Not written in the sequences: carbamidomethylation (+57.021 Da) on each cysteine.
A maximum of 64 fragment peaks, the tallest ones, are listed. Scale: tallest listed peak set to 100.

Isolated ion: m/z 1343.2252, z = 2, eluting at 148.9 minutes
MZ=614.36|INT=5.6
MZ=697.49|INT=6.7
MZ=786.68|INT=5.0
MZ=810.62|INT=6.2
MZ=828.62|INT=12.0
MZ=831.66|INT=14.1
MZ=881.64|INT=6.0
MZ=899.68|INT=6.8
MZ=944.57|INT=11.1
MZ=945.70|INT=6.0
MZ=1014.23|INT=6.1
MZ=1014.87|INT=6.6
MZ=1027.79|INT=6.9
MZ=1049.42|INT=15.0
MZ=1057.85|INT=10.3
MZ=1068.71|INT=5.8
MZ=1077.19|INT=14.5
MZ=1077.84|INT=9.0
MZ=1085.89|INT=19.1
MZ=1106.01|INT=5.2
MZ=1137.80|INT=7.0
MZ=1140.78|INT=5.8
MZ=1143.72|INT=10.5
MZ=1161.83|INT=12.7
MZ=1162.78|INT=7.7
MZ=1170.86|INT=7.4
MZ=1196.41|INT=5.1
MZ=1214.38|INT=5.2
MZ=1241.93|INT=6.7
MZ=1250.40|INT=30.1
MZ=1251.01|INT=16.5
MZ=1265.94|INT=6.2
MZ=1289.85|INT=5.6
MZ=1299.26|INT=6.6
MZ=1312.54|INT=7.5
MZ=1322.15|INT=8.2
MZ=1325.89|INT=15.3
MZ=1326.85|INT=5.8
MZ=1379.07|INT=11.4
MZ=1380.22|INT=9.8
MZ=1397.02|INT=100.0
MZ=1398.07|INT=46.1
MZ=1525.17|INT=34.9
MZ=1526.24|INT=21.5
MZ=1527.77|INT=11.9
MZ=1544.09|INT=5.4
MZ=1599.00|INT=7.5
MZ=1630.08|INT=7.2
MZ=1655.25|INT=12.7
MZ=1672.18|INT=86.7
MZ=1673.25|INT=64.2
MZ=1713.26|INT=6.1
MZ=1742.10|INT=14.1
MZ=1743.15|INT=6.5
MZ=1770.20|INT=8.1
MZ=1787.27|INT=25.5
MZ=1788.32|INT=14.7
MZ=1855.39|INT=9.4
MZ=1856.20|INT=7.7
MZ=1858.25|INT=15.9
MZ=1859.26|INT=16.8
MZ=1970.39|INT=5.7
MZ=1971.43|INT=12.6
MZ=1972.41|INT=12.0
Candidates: {"ADTIDQALADFKPEIIINQITDLK": "99%"}
Mods: none
Elemental formula: C120H197N29O40
Error: +3.2 ppm
Explained intensity: 75%
Cleavages seen: 13 of 23
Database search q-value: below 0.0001
Protein match: NAD dependent epimerase/dehydratase family protein (NWMN_2341, A0A0H3KIN8)
Protein's organism: Staphylococcus aureus
Measured neutral mass: 2684.436 Da
Residues the ladder does not order: A1-D2, T3-D5, Q6-A7, P13-E14, N18-Q19, I20-K24
Peak annotations:
697.49: b7-H2O
810.62: b8-H2O
828.62: b8
831.66: y7
881.64: b9-H2O
899.68: b9
944.57: y8
945.70: y8+i
1014.87: b10
1049.42: b19^2
1057.85: y9
1085.89: y19^2
1143.72: b11-H2O
1161.83: b11
1162.78: b11+i
1170.86: y10
1250.40: y22^2
1289.85: b12
1379.07: y12-H2O
1380.22: y12-H2O+i
1397.02: y12
1398.07: y12+i
1525.17: y13
1526.24: y13+i
1672.18: y14
1673.25: y14+i
1742.10: b16
1743.15: b16+i
1770.20: y15-NH3
1787.27: y15
1788.32: y15+i
1858.25: y16
1859.26: y16+i
1971.43: y17
1972.41: y17+i

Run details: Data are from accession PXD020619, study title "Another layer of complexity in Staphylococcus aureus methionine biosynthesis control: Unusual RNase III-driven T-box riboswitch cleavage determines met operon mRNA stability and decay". Source organism: Staphylococcus aureus subsp. aureus str. Newman. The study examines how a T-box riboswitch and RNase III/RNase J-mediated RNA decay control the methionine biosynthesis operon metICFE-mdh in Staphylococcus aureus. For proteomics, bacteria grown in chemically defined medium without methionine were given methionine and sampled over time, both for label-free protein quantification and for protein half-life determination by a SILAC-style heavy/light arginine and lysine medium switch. For digestion, trypsin was used. Fragmented using CID. Fragment tolerance: 0.5 m/z.